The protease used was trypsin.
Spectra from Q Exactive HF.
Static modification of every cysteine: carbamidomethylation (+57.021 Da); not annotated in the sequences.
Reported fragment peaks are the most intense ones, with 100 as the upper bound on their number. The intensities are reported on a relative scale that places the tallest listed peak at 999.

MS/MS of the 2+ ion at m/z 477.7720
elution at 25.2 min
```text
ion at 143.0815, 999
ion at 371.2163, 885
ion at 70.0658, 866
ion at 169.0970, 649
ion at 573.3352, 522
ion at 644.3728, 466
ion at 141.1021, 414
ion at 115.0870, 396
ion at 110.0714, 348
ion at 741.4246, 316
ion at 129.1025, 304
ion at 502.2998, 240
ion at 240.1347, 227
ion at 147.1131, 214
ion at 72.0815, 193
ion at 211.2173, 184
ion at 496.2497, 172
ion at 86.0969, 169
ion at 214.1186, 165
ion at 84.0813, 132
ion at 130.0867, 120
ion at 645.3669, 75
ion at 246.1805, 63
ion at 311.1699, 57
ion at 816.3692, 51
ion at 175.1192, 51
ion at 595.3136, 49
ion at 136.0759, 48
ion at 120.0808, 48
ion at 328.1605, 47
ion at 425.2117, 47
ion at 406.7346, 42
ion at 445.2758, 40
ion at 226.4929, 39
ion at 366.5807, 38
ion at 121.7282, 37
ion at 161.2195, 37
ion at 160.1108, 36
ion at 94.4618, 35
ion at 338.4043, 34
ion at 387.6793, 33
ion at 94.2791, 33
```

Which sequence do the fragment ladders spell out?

The precursor appears at m/z 477.7720 with charge 2+; its neutral mass is 953.529 Da.

Take water plus a proton (19.018) as the start and read the y series from the C-terminus:
y1 147.1131: +128.0953 = K
y2 246.1805: +99.0674 = V
y 445.2758: +199.0953 = possibly A + Q
y 502.2998: +57.0240 = G
y 573.3352: +71.0354 = A
y 644.3728: +71.0376 = A
y 741.4246: +97.0518 = P
Delta (MH+ - last y): 213.11 = possibly G + R, or N + V

From a start of one proton (1.007), the b ions read from the N-terminal end:
b2 143.0815: +142.0742 = a gap consistent with A + A
b3 214.1186: +71.0371 = A
b4 311.1699: +97.0513 = P

These steps get as far as {142.0742}APAAG{199.0953}VK, leaving the gaps open.

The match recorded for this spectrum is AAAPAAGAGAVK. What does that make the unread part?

AA accounts for the 142.0742 gap (calc. 142.074).
AGA accounts for the 199.0953 gap (calc. 199.096).
Calculated mass 953.529 Da; observed 953.529 Da.

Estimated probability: 0.99
Peak labels:
70.0658,imm P
72.0815,imm V
84.0813,imm K-NH3
115.0870,a2
129.1025,y1-H2O
130.0867,y1-NH3
141.1021,int. AP-CO
143.0815,b2
147.1131,y1
169.0970,int. AP
214.1186,b3
240.1347,int. AAP
246.1805,y2
311.1699,b4
371.2163,y9(2+)
406.7346,y10(2+)
425.2117,int. PAAGAG
445.2758,y5
502.2998,y6
573.3352,y7
644.3728,y8
741.4246,y9